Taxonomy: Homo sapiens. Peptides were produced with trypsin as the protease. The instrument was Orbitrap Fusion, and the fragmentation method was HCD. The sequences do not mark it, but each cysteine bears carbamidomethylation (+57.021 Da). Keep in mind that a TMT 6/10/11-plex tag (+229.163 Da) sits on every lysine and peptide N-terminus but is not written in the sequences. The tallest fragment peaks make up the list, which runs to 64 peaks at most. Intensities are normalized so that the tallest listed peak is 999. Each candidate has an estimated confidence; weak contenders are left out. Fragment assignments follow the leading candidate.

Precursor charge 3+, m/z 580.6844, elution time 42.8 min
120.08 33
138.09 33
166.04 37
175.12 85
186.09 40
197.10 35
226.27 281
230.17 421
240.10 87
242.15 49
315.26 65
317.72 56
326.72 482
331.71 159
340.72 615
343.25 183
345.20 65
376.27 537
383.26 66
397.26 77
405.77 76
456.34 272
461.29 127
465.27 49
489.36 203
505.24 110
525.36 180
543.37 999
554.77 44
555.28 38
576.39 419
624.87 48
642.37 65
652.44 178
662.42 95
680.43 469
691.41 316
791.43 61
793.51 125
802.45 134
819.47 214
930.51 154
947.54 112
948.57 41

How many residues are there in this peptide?
It has 11 residues.

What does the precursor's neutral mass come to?
The value is 1739.031 Da, the product of (m/z − 1.00728) and 3.

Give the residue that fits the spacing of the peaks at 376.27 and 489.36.
The gap comes to 113.09. The residue that fits is leucine or isoleucine (L/I), residue mass 113.08.

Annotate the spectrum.
y1 +K at 376.27 | y2 +L at 489.36 | y3 +S at 576.39 | y4 +D at 691.41 | y5 +Q at 819.47 | y6 +Q at 947.54 | b1 +I at 343.25 | b2 +L at 456.34 | b3 +S at 543.37 | b4 +H at 680.43 | b4++ at 340.72 | b5 +L at 793.51 | b5++ at 397.26 | b6++ +Q at 461.29 | y5-NH3 at 802.45 | y6-NH3 at 930.51 | y6-H2O++ at 465.27 | b3-H2O at 525.36 | b4-H2O at 662.42 | b4-H2O++ at 331.71 | a1 at 315.26 | a4 at 652.44 | LQ internal at 242.15 | intact tag at 230.17

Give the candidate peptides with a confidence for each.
{"ILSHLQQDSLK": "99%"}

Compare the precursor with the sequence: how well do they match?
Theoretical m/z = 580.6855, thus error = -1.9 ppm.

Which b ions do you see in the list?
b1, b2, b3, b4, b5 and b6.